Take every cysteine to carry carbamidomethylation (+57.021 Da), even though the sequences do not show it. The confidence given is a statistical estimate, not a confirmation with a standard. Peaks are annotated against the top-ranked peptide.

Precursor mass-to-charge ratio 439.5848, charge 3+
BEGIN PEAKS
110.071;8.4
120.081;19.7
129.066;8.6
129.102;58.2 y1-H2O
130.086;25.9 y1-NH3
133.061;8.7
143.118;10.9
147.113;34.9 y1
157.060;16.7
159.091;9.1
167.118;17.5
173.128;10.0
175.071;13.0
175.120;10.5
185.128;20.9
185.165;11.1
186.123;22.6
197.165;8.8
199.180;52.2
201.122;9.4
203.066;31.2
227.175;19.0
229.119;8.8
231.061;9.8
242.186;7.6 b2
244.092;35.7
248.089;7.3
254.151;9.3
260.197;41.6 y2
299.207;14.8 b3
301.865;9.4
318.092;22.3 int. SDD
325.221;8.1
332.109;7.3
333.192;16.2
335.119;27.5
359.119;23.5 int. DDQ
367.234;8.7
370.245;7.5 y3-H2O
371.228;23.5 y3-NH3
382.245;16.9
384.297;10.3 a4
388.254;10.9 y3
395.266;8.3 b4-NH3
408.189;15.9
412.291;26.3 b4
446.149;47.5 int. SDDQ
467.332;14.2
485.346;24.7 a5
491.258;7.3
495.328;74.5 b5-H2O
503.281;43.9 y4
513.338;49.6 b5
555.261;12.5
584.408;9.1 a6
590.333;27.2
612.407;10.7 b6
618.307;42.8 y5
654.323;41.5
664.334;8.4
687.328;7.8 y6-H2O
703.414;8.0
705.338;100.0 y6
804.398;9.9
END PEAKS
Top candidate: KLGLTVSDDQIK [0.99]
Formula: C57H101N15O20; Monoisotopic mass: 1315.7347 Da; Error: -1.6 ppm; Cleavages seen: 10 of 11; Order not shown by the fragments: K1-L2

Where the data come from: Cleavage enzyme: trypsin. The measurements used Q Exactive as the mass spectrometer and HCD for fragmentation.